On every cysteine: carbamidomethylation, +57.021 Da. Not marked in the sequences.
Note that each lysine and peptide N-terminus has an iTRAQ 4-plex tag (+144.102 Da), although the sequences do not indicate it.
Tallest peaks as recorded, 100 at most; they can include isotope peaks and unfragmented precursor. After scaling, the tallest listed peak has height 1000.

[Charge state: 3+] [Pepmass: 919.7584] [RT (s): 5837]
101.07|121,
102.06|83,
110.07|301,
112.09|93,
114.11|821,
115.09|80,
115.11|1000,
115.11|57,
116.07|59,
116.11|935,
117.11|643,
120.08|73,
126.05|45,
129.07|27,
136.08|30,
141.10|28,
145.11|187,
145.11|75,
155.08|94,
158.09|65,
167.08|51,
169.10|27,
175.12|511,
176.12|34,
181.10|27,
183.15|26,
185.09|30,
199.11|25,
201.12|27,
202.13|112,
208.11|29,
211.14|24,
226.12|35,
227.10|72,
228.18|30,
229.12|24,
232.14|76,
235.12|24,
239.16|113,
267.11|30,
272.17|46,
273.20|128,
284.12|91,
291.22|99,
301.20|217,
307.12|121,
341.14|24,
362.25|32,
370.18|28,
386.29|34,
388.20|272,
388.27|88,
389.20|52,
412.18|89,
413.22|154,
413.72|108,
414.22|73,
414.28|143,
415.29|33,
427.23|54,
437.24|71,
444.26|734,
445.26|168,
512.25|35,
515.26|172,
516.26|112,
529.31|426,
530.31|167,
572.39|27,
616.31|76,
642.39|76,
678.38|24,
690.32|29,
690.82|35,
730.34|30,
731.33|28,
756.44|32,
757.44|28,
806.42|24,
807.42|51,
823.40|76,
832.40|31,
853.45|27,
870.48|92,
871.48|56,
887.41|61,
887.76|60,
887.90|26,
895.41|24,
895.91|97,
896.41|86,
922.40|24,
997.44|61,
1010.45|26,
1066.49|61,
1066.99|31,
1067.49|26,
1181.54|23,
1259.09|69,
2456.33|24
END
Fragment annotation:
mz,ion
101.07,imm(Q)
102.06,imm(E)
112.09,imm(R-NH3)
114.11,reporter
115.11,reporter
115.11,reporter
116.11,reporter
117.11,reporter
145.11,tag ion
158.09,y1-NH3+
175.12,y1+
176.12,y1+ 13C
202.13,b1+
273.20,a2+
284.12,int PGE
301.20,b2+
341.14,int PQD
386.29,a3+
412.18,int PGEQ
413.22,y7++
413.72,y7++ 13C
414.22,y7++ 13C2
414.28,b3+
415.29,b3+ 13C
512.25,y9-H3PO4++
515.26,y4+
516.26,y4+ 13C
529.31,b4+
530.31,b4+ 13C
642.39,b5+
756.44,b6+
757.44,b6+ 13C
807.42,y7-H2O+
853.45,b7-NH3+
870.48,b7+
871.48,b7+ 13C
895.41,y16-H3PO4++
Possible identities:
1. GVLDLNNPGEQPEEES[+79.9663]PGRPQDR 99%
Modified residues: phosphorylation on S16 | Matched intensity: 62% | Bonds covered: 10 of 22 | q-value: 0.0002 | Stretches of unproven order: P8-S16, P17-R19, P20-D22

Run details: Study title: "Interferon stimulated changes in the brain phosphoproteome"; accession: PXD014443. Species sampled: Mus musculus. Peptides were produced with trypsin as the protease. Data were collected on Q Exactive.